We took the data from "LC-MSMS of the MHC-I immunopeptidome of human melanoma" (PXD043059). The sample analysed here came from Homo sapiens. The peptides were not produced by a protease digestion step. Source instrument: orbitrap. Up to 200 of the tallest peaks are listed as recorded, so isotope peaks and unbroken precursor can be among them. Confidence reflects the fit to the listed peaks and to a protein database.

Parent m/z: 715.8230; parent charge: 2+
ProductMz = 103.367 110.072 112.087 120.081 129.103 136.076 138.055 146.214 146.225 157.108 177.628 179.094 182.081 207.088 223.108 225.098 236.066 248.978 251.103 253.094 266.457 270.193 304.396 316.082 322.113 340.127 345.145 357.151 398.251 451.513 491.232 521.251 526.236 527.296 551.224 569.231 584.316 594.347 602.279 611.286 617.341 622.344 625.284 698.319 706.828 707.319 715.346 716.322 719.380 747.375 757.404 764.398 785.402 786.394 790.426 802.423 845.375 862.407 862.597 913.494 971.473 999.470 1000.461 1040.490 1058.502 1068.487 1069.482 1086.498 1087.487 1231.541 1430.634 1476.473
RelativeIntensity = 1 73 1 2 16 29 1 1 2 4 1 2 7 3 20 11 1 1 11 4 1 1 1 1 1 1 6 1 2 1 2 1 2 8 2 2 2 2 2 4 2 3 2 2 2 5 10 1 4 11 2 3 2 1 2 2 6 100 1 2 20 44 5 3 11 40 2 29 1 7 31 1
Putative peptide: RLQEGYDHSYY - 99%
Modifications: none
Explained intensity: 84%
Organism: Homo sapiens
Observed mass: 1429.631 Da
Assigned peaks:
862.407	b7
110.072	Imm-H
999.470	b8
1068.487	b9-H2O
1430.634	p
136.076	Imm-Y
1086.498	b9
971.473	a8
223.108	internal SY-CO
747.375	b6
225.098	internal HS
251.103	internal SY
1058.502	a9
527.296	b4
182.081	y1
1231.541	b10-H2O
345.145	y2
845.375	b7-NH3
253.094	internal DH
719.380	a6
207.088	internal HS-H2O
398.251	b3
584.316	b5
569.231	y4
625.284	b10++
551.224	y4-H2O
491.232	b8-H2O++
1069.482	b9-H2O M+1
112.087	Imm-R-NH3
322.113	internal DHS-H2O
340.127	internal DHS
270.193	b2